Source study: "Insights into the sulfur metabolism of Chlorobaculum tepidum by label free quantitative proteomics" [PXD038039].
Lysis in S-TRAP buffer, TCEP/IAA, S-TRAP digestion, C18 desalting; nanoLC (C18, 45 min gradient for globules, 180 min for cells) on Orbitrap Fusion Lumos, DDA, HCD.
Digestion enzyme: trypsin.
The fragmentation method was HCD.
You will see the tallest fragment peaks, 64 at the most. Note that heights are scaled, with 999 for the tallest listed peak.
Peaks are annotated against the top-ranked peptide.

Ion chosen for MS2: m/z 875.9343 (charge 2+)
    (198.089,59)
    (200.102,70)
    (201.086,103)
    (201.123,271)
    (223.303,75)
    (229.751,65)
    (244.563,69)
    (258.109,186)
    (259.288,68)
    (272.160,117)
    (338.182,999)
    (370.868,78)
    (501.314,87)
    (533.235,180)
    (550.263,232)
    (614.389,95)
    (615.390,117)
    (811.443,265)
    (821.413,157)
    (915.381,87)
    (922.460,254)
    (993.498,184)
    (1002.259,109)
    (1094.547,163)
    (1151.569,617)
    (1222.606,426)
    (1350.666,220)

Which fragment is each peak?
338.182 = y2 | 550.263 = y4 | 821.413 = y7 | 922.460 = y8 | 993.498 = y9 | 1094.547 = y10 | 1151.569 = y11 | 1222.606 = y12 | 1350.666 = y14 | 201.123 = b2 | 272.160 = b3 | 533.235 = y4-NH3 | 200.102 = internal GAA | 201.086 = internal AE | 258.109 = internal AEG

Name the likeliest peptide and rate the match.
SLAEGAAGTATGTLPDYR
How sure: confident

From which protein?
N(6)-L-threonylcarbamoyladenine synthase (CT0139, Q8KG29), residues 197 to 214.

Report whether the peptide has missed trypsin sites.
No site was missed.